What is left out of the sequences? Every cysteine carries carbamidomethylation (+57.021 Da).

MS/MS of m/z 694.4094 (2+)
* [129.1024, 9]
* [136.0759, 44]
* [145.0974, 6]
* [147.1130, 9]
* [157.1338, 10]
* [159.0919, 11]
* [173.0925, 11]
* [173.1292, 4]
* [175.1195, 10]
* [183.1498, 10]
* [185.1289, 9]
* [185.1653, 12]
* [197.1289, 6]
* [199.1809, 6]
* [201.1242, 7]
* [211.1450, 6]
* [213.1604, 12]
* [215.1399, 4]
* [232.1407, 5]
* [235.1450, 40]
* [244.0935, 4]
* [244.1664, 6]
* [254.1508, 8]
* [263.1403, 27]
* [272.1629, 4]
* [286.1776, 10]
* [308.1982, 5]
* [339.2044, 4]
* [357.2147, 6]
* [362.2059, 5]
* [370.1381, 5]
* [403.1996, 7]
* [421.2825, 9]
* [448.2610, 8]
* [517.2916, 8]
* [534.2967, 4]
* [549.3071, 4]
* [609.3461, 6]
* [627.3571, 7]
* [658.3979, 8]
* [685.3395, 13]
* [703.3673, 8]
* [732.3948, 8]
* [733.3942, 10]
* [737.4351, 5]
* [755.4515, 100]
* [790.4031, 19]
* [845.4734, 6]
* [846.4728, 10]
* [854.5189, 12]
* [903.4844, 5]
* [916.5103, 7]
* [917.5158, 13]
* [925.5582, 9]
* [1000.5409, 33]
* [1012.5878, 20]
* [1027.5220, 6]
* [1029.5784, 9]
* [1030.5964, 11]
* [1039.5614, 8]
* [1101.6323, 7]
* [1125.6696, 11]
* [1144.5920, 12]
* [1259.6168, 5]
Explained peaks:
m/z 147.11: y1 +K
m/z 448.26: y4 +LGM
m/z 658.40: y6 +PI
m/z 755.45: y7 +P
m/z 854.52: y8 +V
m/z 925.56: y9 +A
m/z 1012.59: y10 +S
m/z 1125.67: y11 +I
m/z 263.14: b2 +YV
m/z 534.30: b5 +ISA
m/z 129.10: y1-H2O
m/z 235.15: a2
m/z 173.13: int. IS-CO
m/z 183.15: int. PI-CO
m/z 185.17: int. VI-CO
m/z 197.13: int. VP
m/z 201.12: int. IS
m/z 211.15: int. PI
m/z 213.16: int. VI
m/z 254.15: int. ISA-H2O
m/z 272.16: int. ISA
m/z 308.20: int. PPI
m/z 421.28: int. PPIL
m/z 609.35: int. PPILGM
m/z 136.08: Imm-Y
Possible sequences:
1. YVISAVPPILGMK - high, 99%
Mods: none | Intensity explained: 54% | Bond coverage: 8 of 12 | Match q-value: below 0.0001 | Observed mass: 1386.804 Da | Order taken from the database: Y1-V2, P8-I9, L10-M12

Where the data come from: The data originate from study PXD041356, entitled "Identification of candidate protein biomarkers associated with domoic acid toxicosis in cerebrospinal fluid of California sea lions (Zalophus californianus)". The sample under study is from Zalophus californianus. Recorded for this sample: material: cerebrospinal fluid; setting: stranded animals in rehabilitation, collected post-mortem. The enzyme used for digestion was trypsin. These spectra were measured on Orbitrap Fusion Lumos.